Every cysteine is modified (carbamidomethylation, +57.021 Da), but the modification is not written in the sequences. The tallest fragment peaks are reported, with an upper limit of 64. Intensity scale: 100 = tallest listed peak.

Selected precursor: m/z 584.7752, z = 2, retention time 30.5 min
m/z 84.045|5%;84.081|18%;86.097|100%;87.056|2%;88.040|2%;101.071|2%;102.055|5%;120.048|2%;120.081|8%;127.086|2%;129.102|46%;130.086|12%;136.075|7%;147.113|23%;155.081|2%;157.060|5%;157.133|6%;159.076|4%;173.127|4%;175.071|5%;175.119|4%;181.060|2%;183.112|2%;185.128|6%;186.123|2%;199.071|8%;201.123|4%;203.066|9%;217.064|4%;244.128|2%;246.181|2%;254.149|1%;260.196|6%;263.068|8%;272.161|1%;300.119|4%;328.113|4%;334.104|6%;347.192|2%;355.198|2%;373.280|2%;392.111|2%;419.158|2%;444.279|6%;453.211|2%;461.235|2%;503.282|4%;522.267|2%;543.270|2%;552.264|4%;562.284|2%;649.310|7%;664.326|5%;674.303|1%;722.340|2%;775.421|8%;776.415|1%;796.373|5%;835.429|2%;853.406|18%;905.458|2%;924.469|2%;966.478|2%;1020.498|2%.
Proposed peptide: SDIGFSTNAEK
Reliability: confident, 99%
Not ruled out: nothing close
Elemental formula: C49H77N13O20; From protein: Uncharacterized protein (PANT1444_LOCUS20483, A0A7S0I4K4); Residues the ladder does not order: S1-D2, A9-E10
Ions assigned:
| m/z | ion |
|---|---|
| 147.113 | y1 |
| 347.192 | y3 |
| 461.235 | y4 |
| 562.284 | y5 |
| 649.310 | y6 |
| 796.373 | y7 |
| 853.406 | y8 |
| 966.478 | y9 |
| 203.066 | b2 |
| 129.102 | y1-H2O |
| 130.086 | y1-NH3 |
| 175.071 | a2 |
| 84.045 | Imm-E-H2O |
| 84.081 | Imm-K-NH3 |
| 86.097 | Imm-L/I |
| 87.056 | Imm-N |
| 88.040 | Imm-D |
| 102.055 | Imm-E |
| 120.081 | Imm-F |

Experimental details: Organism of origin: Phaeocystis antarctica. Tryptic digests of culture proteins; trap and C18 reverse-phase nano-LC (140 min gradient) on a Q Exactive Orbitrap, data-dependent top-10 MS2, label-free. The sample was digested using trypsin. Recorded on Q Exactive.